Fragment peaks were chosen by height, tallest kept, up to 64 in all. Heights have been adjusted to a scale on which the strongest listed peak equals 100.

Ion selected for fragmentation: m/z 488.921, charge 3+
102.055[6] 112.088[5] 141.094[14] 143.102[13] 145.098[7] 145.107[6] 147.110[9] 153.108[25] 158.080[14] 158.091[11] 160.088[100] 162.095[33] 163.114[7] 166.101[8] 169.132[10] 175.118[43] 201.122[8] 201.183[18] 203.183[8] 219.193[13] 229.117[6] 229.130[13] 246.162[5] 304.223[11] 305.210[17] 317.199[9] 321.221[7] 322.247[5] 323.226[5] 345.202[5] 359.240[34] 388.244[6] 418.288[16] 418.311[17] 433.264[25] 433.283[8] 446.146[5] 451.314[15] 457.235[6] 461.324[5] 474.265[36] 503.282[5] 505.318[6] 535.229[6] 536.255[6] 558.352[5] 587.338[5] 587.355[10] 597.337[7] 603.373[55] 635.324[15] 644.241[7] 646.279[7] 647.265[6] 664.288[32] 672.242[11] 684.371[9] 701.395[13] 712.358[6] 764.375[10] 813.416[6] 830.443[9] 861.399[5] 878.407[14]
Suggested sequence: [+304.2054]-QSDENLDLAR (99%)
Modified residues: an iTRAQ 8-plex tag on the N-terminus
Molecular formula: C53[13C]7H101N18[15N]O23
Calculated mass: 1463.7523 Da
Bond coverage: 7 of 9
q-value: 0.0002
Protein: Lon protease homolog, mitochondrial (Lonp1, Q8CGK3)
Organism: Mus musculus
Neutral mass: 1463.741 Da
Stretches of unproven order: S2-D3, L8-A9
Explained peaks:
mz,ion
175.118,y_1
359.240,y_3
474.265,y_4
587.355,y_5
701.395,y_6
830.443,y_7
433.264,b_1
635.324,b_3
764.375,b_4
878.407,b_5
158.091,y_1-NH3
229.130,y_2-NH3
457.235,y_4-NH3
684.371,y_6-NH3
813.416,y_7-NH3
503.282,b_2-NH3
861.399,b_5-NH3
102.055,Imm-E
112.088,Imm-R-NH3
305.210,intact tag

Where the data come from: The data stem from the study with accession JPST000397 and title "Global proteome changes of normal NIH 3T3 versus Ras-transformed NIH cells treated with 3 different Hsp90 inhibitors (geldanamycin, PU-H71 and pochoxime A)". Taxon: Mus musculus. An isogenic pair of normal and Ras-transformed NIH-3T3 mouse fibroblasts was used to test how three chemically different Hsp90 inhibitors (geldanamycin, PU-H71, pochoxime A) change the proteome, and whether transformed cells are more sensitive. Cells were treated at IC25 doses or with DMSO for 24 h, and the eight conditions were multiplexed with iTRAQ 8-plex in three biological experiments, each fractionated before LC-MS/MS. Experimental condition: material: cultured fibroblast cells; time: 24 h treatment; medium: DMEM with 10% fetal bovine serum; mixed in run: normal NIH-3T3 and Ras-transformed NIH-3T3 cells treated with vehicle (DMSO), geldanamycin, PU-H71 or pochoxime A. The enzyme used for digestion was trypsin. Instrument for these spectra: TripleTOF 5600.